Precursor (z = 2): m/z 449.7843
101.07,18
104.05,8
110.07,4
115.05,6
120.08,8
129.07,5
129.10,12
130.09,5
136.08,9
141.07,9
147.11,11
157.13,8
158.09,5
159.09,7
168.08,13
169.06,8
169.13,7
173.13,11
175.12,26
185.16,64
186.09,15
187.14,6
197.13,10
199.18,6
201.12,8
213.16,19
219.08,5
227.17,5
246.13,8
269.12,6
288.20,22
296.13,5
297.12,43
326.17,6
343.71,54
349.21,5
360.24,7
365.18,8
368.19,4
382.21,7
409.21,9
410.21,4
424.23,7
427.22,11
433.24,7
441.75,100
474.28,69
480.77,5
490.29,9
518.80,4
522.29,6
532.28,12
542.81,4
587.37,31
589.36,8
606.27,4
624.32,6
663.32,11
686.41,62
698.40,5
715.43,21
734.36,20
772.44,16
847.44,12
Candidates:
#1 VIPVETIK, probability 95%
Modified residues: none | Calculated mass: 897.5535 Da | Share of listed intensity explained: 28% | Backbone bonds with an ion: 4 of 7 | Precursor neutral mass: 897.554 Da | Residues the ladder does not order: V1-I2, E5-I7
Explained peaks: 129.10 y1-H2O | 130.09 y1-NH3 | 147.11 y1 | 185.16 a2 | 213.16 b2 | 326.17 internal-PVE | 343.71 y6²⁺ | 427.22 internal-PVET | 490.29 y4 | 589.36 y5 | 686.41 y6
Probably mixed in: GGATVILAMGDGRK/3 at m/z 449.25, with 115.05 b2 | 186.09 b3 | 360.24 y3 | 532.28 y5 | 663.32 y6 | 734.36 y7 | 847.44 y8

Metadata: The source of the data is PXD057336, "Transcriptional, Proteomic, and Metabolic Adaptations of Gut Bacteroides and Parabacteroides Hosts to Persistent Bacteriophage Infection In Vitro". Peptides were produced with trypsin as the protease. Recorded with HCD fragmentation (instrument: Orbitrap Exploris 480).